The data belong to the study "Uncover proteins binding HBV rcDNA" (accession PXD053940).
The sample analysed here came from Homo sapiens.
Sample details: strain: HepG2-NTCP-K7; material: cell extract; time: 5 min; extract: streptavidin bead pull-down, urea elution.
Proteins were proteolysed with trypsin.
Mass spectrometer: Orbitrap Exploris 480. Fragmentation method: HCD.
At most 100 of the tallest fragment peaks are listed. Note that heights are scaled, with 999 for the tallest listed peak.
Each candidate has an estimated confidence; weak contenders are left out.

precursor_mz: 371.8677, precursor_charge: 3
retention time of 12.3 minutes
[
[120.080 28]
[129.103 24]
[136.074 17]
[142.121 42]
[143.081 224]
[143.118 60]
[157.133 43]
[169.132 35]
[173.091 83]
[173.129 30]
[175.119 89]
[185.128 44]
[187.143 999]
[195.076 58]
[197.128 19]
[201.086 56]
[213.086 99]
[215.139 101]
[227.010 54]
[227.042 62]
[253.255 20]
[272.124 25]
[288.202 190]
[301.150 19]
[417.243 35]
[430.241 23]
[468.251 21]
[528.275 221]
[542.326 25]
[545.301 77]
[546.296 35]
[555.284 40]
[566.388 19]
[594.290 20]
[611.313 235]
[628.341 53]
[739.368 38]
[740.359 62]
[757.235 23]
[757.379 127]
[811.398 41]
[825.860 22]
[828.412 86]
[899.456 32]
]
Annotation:
175.119,y1 +R
288.202,y2 +L
201.086,b2 +AE
611.313,b6
739.368,b7 +Q
173.091,a2
Candidate: AEPEALQSLR
Estimated confidence: moderate, 70%
Neutral mass: 1112.581 Da